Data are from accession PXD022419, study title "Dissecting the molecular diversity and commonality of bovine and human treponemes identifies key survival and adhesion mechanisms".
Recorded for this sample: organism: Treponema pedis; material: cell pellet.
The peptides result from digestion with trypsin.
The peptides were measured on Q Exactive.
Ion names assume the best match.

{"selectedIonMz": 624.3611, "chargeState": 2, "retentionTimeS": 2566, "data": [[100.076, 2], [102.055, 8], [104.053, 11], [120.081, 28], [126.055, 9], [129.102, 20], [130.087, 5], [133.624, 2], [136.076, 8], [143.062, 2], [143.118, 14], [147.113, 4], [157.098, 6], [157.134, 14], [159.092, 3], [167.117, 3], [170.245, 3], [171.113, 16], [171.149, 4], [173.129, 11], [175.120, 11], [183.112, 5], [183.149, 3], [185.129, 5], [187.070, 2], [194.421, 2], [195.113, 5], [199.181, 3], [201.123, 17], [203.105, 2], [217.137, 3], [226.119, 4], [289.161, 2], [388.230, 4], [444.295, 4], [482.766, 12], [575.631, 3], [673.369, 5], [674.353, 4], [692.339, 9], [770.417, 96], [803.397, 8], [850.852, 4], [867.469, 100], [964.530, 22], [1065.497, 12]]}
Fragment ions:
ion	m/z
y1 +R	175.12
y4 +VIG	444.30
y7 +GGD	673.37
y8 +P	770.42
y9 +P	867.47
y10 +P	964.53
y10²⁺	482.77
b2 +AV	171.11
a2	143.12
int. PP-CO	167.12
int. PP	195.11
Ranking: {"AVLPPPGGDVIGR": "almost certain, 99%"}
Molecular formula: C56H94N16O16
Calculated monoisotopic mass: 1246.7034 Da
Protein: UDP-N-acetylglucosamine 1-carboxyvinyltransferase (murA, S5ZQ82)
Residues: 109-121
Neutral mass: 1246.708 Da